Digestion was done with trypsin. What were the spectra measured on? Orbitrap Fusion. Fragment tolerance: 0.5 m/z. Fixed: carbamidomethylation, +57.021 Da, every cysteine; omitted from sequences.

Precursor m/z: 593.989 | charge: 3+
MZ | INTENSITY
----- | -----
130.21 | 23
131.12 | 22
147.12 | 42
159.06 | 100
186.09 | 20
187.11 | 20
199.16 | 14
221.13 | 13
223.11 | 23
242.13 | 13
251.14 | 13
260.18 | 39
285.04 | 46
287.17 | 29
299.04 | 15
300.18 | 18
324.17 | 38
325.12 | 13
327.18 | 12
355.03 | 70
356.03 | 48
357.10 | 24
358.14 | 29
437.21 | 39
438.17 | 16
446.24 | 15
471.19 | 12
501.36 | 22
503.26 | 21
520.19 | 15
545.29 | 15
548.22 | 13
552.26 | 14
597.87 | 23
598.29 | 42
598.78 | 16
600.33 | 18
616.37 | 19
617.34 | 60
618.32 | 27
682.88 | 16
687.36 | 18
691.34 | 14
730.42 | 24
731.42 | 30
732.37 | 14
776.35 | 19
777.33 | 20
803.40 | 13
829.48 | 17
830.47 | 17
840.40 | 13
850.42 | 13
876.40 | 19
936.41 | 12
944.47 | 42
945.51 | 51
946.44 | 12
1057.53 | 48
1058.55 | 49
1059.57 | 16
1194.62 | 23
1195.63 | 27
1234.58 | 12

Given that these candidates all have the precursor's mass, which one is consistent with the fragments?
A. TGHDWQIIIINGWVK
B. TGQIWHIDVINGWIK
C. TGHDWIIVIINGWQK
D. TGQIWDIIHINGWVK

(B)
Matched b and y ions by option: 5 for A, 16 for B, 5 for C and 7 for D.

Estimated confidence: firm, 99%
Annotated peaks:
mz,ion
147.12,y1
242.13,y2-H2O
260.18,y2
287.17,b3
446.24,y3
503.26,y4
598.29,y10²⁺
600.33,y5-NH3
617.34,y5
618.32,y5 13C
691.34,y11²⁺
730.42,y6
829.48,y7
840.40,y14²⁺
944.47,y8
1057.53,y9
1194.62,y10